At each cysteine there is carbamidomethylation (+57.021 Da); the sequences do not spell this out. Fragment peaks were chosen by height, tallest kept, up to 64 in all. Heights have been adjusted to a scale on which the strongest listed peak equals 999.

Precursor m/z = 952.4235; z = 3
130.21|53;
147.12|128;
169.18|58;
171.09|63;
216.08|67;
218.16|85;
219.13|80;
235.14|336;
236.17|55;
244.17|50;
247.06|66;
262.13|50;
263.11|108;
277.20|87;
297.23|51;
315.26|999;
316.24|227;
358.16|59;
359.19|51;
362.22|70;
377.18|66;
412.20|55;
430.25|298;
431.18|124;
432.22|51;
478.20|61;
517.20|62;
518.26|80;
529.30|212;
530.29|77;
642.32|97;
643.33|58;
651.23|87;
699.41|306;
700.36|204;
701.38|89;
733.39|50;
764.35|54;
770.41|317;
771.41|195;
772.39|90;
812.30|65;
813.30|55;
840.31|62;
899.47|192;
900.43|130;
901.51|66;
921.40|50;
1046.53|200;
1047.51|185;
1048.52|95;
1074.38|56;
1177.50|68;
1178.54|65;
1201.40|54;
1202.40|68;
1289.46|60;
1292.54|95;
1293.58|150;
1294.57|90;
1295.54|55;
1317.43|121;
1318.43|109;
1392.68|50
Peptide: DFNTGFNAANNEFVDMFEAGIVDPAK, carrying a sodium ion in place of a proton (+21.982 Da) at an undetermined site 90%
Protein match: Chaperonin GroEL 2 (groEL2, Q10WQ4)
Species: Trichodesmium erythraeum
Neutral mass: 2854.249 Da
Peak assignments: y1 147.12, y2 218.16, y3 315.26, y4 430.25, y5 529.30, y6 642.32, y7 699.41, y8 770.41, y9 899.47, y10 1046.53, y11 1177.50, y12 1292.54, b2 263.11, b3 377.18, b4 478.20, b12 1317.43, y3-H2O 297.23, y4-H2O 412.20, b5-H2O 517.20, b5-NH3 518.26, b9-NH3 921.40, a2 235.14, a12 1289.46, y5 13C 530.29, y8 13C 771.41, y9 13C 900.43, b12 13C 1318.43

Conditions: Sample source (organism): Trichodesmium erythraeum IMS101. Recorded for this sample: strain: IMS101. Protease: trypsin. Instrument = Orbitrap Fusion. Fragment m/z values are accurate only to about 0.5.